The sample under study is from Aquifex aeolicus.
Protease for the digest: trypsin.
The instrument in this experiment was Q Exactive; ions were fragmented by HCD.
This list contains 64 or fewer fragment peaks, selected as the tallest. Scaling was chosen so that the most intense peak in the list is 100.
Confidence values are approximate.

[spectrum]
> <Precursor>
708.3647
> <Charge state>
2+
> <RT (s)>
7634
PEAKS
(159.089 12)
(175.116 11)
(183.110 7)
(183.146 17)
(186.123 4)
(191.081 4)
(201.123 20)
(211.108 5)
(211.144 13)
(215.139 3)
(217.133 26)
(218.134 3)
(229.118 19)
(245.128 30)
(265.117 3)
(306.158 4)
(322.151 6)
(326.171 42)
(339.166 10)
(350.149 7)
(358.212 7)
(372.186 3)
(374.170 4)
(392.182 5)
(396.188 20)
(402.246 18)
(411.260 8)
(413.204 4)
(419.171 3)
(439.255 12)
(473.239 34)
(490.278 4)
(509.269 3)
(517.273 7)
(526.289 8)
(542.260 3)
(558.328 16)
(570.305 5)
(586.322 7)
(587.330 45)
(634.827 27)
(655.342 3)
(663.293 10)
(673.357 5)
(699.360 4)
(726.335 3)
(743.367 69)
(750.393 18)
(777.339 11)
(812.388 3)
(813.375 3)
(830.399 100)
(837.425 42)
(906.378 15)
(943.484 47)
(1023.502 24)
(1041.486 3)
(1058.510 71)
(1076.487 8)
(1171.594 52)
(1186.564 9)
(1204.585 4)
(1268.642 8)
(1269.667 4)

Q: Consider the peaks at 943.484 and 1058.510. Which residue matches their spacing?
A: A gap of 115.026 fits aspartate (D), residue mass 115.027.

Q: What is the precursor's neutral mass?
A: That works out to 1414.715 Da: (m/z − 1.00728) × 2.

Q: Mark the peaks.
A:
- 175.116: y_1
- 402.246: y_3
- 517.273: y_4
- 743.367: y_6
- 372.186: y_6++
- 830.399: y_7
- 943.484: y_8
- 1058.510: y_9
- 1171.594: y_10
- 1268.642: y_11
- 634.827: y_11++
- 245.128: b_2
- 358.212: b_3
- 473.239: b_4
- 586.322: b_5
- 673.357: b_6
- 726.335: y_6-NH3
- 812.388: y_7-H2O
- 813.375: y_7-NH3
- 1041.486: y_9-NH3
- 655.342: b_6-H2O
- 217.133: a_2
- 558.328: a_5
- 699.360: prec-H2O++
- 201.123: int. IS
- 211.144: int. PL
- 229.118: int. LD
- 326.171: int. PLD
- 413.204: int. DISP
- 439.255: int. PLDI
- 526.289: int. PLDIS

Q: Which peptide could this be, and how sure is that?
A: {"FPLDISPEDLNR": "secure"}

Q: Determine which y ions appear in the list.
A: y1, y3, y4, y6, y7, y8, y9, y10 and y11.

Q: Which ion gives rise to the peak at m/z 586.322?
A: m/z 586.322 corresponds to b_5, i.e. the first 5 residues (FPLDI), charge 1+.